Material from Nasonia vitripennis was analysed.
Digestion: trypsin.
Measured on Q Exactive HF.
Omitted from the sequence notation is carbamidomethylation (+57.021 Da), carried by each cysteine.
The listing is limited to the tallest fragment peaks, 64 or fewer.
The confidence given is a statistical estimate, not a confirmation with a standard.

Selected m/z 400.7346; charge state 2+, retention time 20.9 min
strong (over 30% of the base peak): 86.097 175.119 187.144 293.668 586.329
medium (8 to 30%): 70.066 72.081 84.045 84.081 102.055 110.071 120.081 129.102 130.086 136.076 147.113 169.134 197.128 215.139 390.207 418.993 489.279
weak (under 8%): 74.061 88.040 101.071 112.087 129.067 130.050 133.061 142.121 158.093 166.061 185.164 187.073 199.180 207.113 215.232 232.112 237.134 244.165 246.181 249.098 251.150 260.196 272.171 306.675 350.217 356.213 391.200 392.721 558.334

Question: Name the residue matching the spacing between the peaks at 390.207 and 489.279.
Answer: The difference is 99.072, which corresponds to valine (V), residue mass 99.068.

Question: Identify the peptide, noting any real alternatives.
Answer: TLPVNTR
Probability correct: 0.98

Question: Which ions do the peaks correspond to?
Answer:
* 70.066 = imm(P)
* 72.081 = imm(V)
* 74.061 = a1
* 86.097 = imm(L/I)
* 112.087 = imm(R-NH3)
* 158.093 = y1-NH3
* 175.119 = y1
* 187.144 = a2
* 197.128 = b2-H2O
* 215.139 = b2
* 293.668 = y5++
* 350.217 = y6++
* 390.207 = y3
* 489.279 = y4
* 586.329 = y5

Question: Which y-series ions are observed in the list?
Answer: y1, y3, y4, y5 and y6.